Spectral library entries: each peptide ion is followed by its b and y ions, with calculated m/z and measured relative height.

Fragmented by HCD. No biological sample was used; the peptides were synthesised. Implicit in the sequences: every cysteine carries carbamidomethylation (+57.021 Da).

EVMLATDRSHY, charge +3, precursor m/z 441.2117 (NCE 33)
182.081(0.52) y1
229.118(0.08) b2
281.640(0.05) y4^2
319.140(0.08) y2
339.154(0.03) y5^2
389.678(0.26) y6^2
406.172(0.07) y3
425.196(0.78) y7^2
473.243(0.04) b4
481.738(0.55) y8^2
547.258(0.18) y9^2
562.273(0.15) y4
677.300(0.18) y5
778.348(0.66) y6
849.385(1.00) y7
962.469(0.18) y8

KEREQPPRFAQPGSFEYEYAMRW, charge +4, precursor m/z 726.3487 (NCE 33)
205.097(0.20) y1
361.198(0.10) y2
363.673(0.02) y5^2
414.246(0.01) b3
456.577(0.10) b11^3
492.239(0.15) y3
507.936(0.04) b13^3
511.281(0.02) b8^2
536.946(0.06) b14^3
543.289(0.03) b4
563.276(0.26) y4
620.333(0.07) b10^2
628.983(0.02) b16^3
671.347(0.07) b5
684.363(0.79) b11^2
726.339(1.00) y5
726.352(1.00) b18^3
761.400(0.22) b13^2
804.916(0.24) b14^2
855.382(0.23) y6
865.453(0.12) b7
878.450(0.13) b15^2
900.099(0.02) b22^3
942.971(0.46) b16^2
1018.445(0.20) y7
1019.467(0.11) y16^2
1024.503(0.06) b17^2
1089.024(0.05) b18^2
1147.488(0.05) y8
1294.556(0.02) y9

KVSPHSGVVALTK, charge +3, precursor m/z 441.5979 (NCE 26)
147.113(1.00) y1
228.171(0.06) b2
248.160(0.41) y2
275.161(0.54) b5^2
318.677(0.09) b6^2
347.188(0.11) b7^2
361.245(0.25) y3
396.722(0.28) b8^2
432.282(0.21) y4
446.256(0.22) b9^2
456.269(0.79) y9^2
481.775(0.46) b10^2
504.795(0.64) y10^2
531.350(0.44) y5
548.311(0.72) y11^2
549.314(0.29) b5
588.840(0.42) b12^2
597.846(0.72) y12^2
687.440(0.38) y7
774.472(0.77) y8
962.542(0.13) b10

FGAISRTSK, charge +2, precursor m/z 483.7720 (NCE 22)
147.113(0.19) y1
205.097(0.55) b2
234.145(0.07) y2
276.134(0.74) b3
335.193(0.07) y3
346.208(0.11) y6^2
381.727(0.72) y7^2
389.218(0.19) b4
410.238(0.74) y8^2
476.250(0.06) b5
491.294(0.08) y4
578.326(1.00) y5
632.352(0.05) b6
691.410(0.53) y6
733.399(0.09) b7
762.447(0.34) y7
819.468(0.41) y8
820.431(0.32) b8

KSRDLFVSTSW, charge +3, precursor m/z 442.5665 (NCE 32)
205.097(1.00) y1
216.134(0.04) b2
292.129(0.31) y2
374.211(0.28) b6^2
423.745(0.24) b7^2
467.261(0.10) b8^2
487.262(0.09) b4
517.785(0.06) b9^2
600.346(0.09) b5
747.415(0.41) b6
846.483(0.19) b7
933.515(0.09) b8

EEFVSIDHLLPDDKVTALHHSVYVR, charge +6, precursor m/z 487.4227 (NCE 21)
175.119(0.03) y1
219.129(0.03) y3^2
259.092(0.07) b2
274.187(0.04) y2
380.709(0.10) y6^2
406.161(0.02) b3
427.907(0.06) y11^3
437.251(0.25) y3
449.238(0.06) y7^2
470.605(0.03) y12^3
508.948(0.35) y13^3
541.299(0.08) y9^2
547.290(0.06) y14^3
579.641(1.00) y15^3
591.823(0.12) y10^2
617.336(0.09) y16^3
623.351(0.06) y5
641.357(0.09) y11^2
655.030(0.05) y17^3
925.500(0.03) y16^2
1183.599(0.02) b10

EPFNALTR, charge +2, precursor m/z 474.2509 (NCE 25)
175.119(0.26) y1
227.103(0.01) b2
276.167(1.00) y2
287.669(0.02) y5^2
361.203(0.29) y6^2
389.251(0.96) y3
409.730(0.21) y7^2
460.288(0.88) y4
574.331(0.68) y5
721.399(0.53) y6

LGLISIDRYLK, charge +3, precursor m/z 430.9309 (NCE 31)
147.113(0.26) y1
171.113(0.30) b2
260.197(0.05) y2
284.197(0.17) b3
404.240(0.08) y6^2
447.756(0.43) y7^2
504.298(0.66) y8^2
560.840(0.19) y9^2
579.361(0.15) y4
589.351(0.85) y10^2
694.388(0.20) y5
807.472(0.16) y6
894.504(1.00) y7
1007.588(0.16) y8
1031.588(0.09) b9

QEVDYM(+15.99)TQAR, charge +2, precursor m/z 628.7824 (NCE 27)
175.119(0.12) y1
246.156(0.22) y2
258.108(0.40) b2
311.652(0.01) y5^2
357.177(0.16) b3
374.215(0.15) y3
393.184(0.19) y6^2
450.698(0.09) y7^2
472.204(0.03) b4
475.262(0.53) y4
500.232(0.17) y8^2
622.298(0.57) y5
785.361(0.61) y6
883.350(0.04) b7
900.388(1.00) y7
999.456(0.73) y8
1128.499(0.09) y9

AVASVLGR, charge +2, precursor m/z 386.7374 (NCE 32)
171.113(0.29) b2
175.119(0.09) y1
222.650(0.01) y4^2
232.140(0.06) y2
242.150(0.03) b3
266.166(0.01) y5^2
329.182(0.01) b4
345.224(0.13) y3
428.250(0.01) b5
444.293(0.11) y4
531.325(0.32) y5
602.362(1.00) y6
701.430(0.02) y7